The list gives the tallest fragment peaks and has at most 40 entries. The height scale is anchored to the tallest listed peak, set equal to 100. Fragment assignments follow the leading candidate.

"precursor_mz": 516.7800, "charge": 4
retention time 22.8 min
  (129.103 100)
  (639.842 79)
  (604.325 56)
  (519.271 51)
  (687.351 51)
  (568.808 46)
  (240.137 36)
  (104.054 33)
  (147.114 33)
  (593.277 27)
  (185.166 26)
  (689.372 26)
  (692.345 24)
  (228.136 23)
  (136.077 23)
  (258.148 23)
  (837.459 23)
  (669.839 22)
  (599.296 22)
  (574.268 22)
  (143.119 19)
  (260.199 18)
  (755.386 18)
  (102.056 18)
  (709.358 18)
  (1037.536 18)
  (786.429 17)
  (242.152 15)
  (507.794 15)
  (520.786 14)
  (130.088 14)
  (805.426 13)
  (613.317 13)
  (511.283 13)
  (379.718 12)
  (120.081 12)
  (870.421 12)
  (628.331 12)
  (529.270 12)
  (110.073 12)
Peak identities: 147.114 (y1), 709.358 (y6), 837.459 (y7), 1037.536 (y9), 519.271 (y9^2), 568.808 (y10^2), 604.325 (y11^2), 639.842 (y12^2), 689.372 (y13^2), 574.268 (b5), 687.351 (b6), 786.429 (b7), 129.103 (y1-H2O), 130.088 (y1-NH3), 240.137 (int. EK-H2O), 242.152 (int. VAA), 258.148 (int. EK), 102.056 (imm E), 104.054 (imm M)
Top hit: MNKAELVAAVAEKTDMSKK (99%)
Mods: none | Chemical formula: C87H154N24O29S2 | Precursor mass error: +7.4 ppm | Cleavages seen: 9 of 18 | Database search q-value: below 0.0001
Likely also present: GGLLVDVGM[Oxidation]R (2+, m/z 516.78): 228.136 (b3), 593.277 (y5), 692.345 (y6), 805.426 (y7)

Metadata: Sampled organism(s): Acididesulfobacillus acetoxydans. Recorded for this sample: strain: DSM 29876; material: cells; medium: anoxic basal medium with glycerol and yeast extract; time: mid-exponential phase; treatment: nitrate as electron acceptor (20 mM nitrate). The protease used was trypsin. Acquisition details: instrument Orbitrap Exploris 480, fragmentation HCD.